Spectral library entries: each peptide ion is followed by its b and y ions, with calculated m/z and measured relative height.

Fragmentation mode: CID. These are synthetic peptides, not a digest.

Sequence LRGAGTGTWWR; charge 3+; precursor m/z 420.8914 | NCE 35
164.111 1 b3++
175.119 10 y1
181.103 1 y2++
228.140 1 b5++
274.142 50 y3++
278.664 7 b6++
307.174 8 b7++
324.666 43 y4++
327.214 11 b3
353.177 27 y5++
357.698 51 b8++
361.198 70 y2
398.251 7 b4
450.738 47 b9++
455.272 9 b5
543.778 10 b10++
547.278 100 y3
556.320 37 b6
613.342 20 b7
648.325 19 y4
705.347 10 y5
714.389 21 b8

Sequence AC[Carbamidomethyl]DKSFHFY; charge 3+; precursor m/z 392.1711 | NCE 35
182.081 8 y1
232.075 9 b2
238.102 1 b4++
281.618 1 b5++
307.142 1 y4++
329.150 14 y2
347.102 3 b3
350.658 8 y5++
355.152 1 b6++
414.706 8 y6++
423.682 18 b7++
466.208 2 y3
472.219 79 y7++
475.197 2 b4
497.216 22 b8++
552.234 100 y8++
562.229 1 b5
613.277 3 y4
700.309 4 y5
709.297 1 b6
828.404 1 y6
846.356 1 b7
943.431 1 y7

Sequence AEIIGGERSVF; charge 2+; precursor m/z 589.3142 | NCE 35
166.086 2 y1
201.087 14 b2
265.155 6 y2
314.171 43 b3
319.169 1 y5++
347.680 1 y6++
352.187 2 y3
376.190 1 y7++
413.725 4 b8++
427.255 28 b4
432.732 3 y8++
457.241 11 b9++
484.277 33 b5
489.274 28 y9++
506.775 95 b10++
508.288 9 y4
541.298 3 b6
553.796 2 y10++
637.330 5 y5
670.341 5 b7
694.352 29 y6
751.373 100 y7
826.442 8 b8
864.457 44 y8
913.474 19 b9
977.541 10 y9
1012.542 51 b10
1106.584 1 y10

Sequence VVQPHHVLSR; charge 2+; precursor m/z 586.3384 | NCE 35
175.119 4 y1
199.144 5 b2
262.151 8 y2
281.161 1 b5++
306.185 1 y5++
327.203 12 b3
374.714 21 y6++
399.224 1 b7++
423.241 27 y7++
424.255 2 b4
455.767 3 b8++
474.303 8 y4
487.270 8 y8++
499.283 1 b9++
536.804 20 y9++
561.314 5 b5
611.362 15 y5
698.373 4 b6
748.421 9 y6
797.442 3 b7
845.474 98 y7
910.526 100 b8
973.533 8 y8
997.558 3 b9
1072.601 1 y9

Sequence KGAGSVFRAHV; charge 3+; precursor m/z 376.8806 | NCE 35
118.086 4 y1
128.076 1 y2++
129.084 10 b3++
186.124 1 b2
201.111 1 b5++
250.645 1 b6++
255.145 2 y2
257.161 1 b3
314.182 3 b4
315.180 3 y5++
324.179 1 b7++
326.182 3 y3
364.714 14 y6++
401.214 2 b5
402.230 2 b8++
408.230 2 y7++
436.741 6 y8++
437.748 4 b9++
472.259 11 y9++
482.283 3 y4
500.283 9 b6
500.770 100 y10++
506.278 39 b10++
629.352 5 y5
647.351 1 b7
728.420 1 y6
803.452 1 b8
815.452 1 y7
872.474 1 y8
874.489 1 b9

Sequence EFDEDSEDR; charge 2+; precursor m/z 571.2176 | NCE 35
175.119 5 y1
277.118 5 b2
290.146 33 y2
311.127 1 y5++
392.145 2 b3
419.188 29 y3
433.162 23 y7++
506.221 72 y4
521.188 3 b4
621.247 100 y5
636.215 3 b5
723.247 1 b6
750.290 24 y6
852.289 2 b7
865.317 26 y7
967.316 2 b8
1012.385 1 y8

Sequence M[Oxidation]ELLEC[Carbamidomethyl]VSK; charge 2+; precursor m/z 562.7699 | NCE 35
234.145 11 y2
247.126 1 y4++
277.085 34 b2
333.213 3 y3
368.189 1 y6++
390.169 57 b3
424.731 1 y7++
489.252 1 y8++
493.244 27 y4
503.253 21 b4
622.286 59 y5
632.296 10 b5
735.371 100 y6
792.327 2 b6
848.455 71 y7
891.395 13 b7
977.497 6 y8
978.427 7 b8

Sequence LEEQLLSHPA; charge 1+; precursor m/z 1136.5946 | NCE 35
324.167 1 y3
372.177 1 b3
411.199 2 y4
500.235 2 b4
524.283 2 y5
613.319 5 b5
637.367 3 y6
726.403 6 b6
765.425 2 y7
813.435 7 b7
894.468 6 y8
950.494 100 b8
1023.511 1 y9
1047.547 15 b9

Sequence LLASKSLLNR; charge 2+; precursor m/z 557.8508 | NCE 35
175.119 5 y1
227.175 23 b2
257.173 1 b5++
289.162 5 y2
298.213 8 b3
301.685 1 y5++
357.231 5 b7++
365.732 7 y6++
385.245 8 b4
402.246 13 y3
409.248 11 y7++
413.773 1 b8++
444.767 100 y8++
501.309 48 y9++
513.340 8 b5
515.330 18 y4
600.372 6 b6
602.362 95 y5
713.456 6 b7
730.457 26 y6
817.489 38 y7
826.540 4 b8
888.526 57 y8
940.583 4 b9
1001.610 1 y9

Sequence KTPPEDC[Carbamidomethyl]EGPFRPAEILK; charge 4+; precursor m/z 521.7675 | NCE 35
147.113 1 y1
164.105 1 b3++
187.144 2 y3++
230.150 20 b2
260.197 2 y2
276.176 2 y7+++
277.153 9 b5++
287.184 1 y5++
325.199 3 y8+++
327.203 6 b3
334.666 9 b6++
335.710 4 y6++
357.550 14 y9+++
373.281 1 y3
376.557 17 y10+++
413.761 8 y7++
414.681 23 b7++
419.571 10 y11+++
424.255 9 b4
472.219 5 b12+++
472.915 36 y12+++
479.203 34 b8++
487.295 6 y8++
502.324 15 y4
507.713 23 b9++
511.257 49 y13+++
528.249 1 b14+++
535.821 58 y9++
553.298 15 b5
554.271 6 y14+++
564.332 81 y10++
571.263 3 b15+++
573.361 2 y5
586.622 20 y15+++
618.973 85 y16+++
628.854 100 y11++
629.774 24 b11++
646.652 5 b17+++
652.656 6 y17+++
668.325 10 b6
670.413 5 y6
707.825 1 b12++
708.869 46 y12++
756.351 1 b13++
766.382 44 y13++
826.515 1 y7
828.356 3 b7
856.391 3 b15++
879.430 1 y15++
957.398 2 b8
978.480 1 y17++
1014.420 1 b9

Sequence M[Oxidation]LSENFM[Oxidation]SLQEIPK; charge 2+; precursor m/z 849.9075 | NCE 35
244.166 23 y2
261.127 10 b2
348.159 5 b3
357.250 16 y3
477.201 6 b4
486.292 19 y4
554.789 1 y9++
591.244 8 b5
611.810 3 y10++
614.351 38 y5
676.332 1 y11++
719.848 11 y12++
727.435 12 y6
738.313 15 b6
776.390 5 y13++
814.467 46 y7
885.348 9 b7
961.502 39 y8
972.380 4 b8
1085.464 14 b9
1108.571 32 y9
1213.523 12 b10
1222.614 34 y10
1342.565 23 b11
1351.656 23 y11
1438.688 70 y12
1455.649 100 b12
1551.772 1 y13
1552.702 1 b13

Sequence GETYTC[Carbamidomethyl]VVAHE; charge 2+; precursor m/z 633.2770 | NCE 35
187.071 4 b2
285.119 24 y2
288.119 16 b3
356.156 39 y3
408.189 3 y7++
451.182 9 b4
455.225 79 y4
489.721 8 y8++
540.245 81 y9++
552.230 43 b5
554.293 27 y5
559.750 84 b10++
604.766 23 y10++
712.261 9 b6
714.324 66 y6
811.329 39 b7
815.372 100 y7
910.398 31 b8
978.435 44 y8
981.435 20 b9
1079.483 33 y9
1118.494 16 b10

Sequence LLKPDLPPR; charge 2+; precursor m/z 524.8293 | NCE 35
175.119 5 y1
227.175 4 b2
241.658 1 y4++
272.172 16 y2
284.179 1 b5++
299.171 1 y5++
347.698 3 y6++
355.270 5 b3
369.224 9 y3
389.247 1 b7++
411.745 52 y7++
437.773 2 b8++
452.323 4 b4
468.287 8 y8++
482.309 49 y4
567.350 18 b5
597.336 3 y5
680.434 8 b6
694.388 100 y6
777.487 1 b7
822.483 7 y7
874.540 1 b8
935.567 1 y8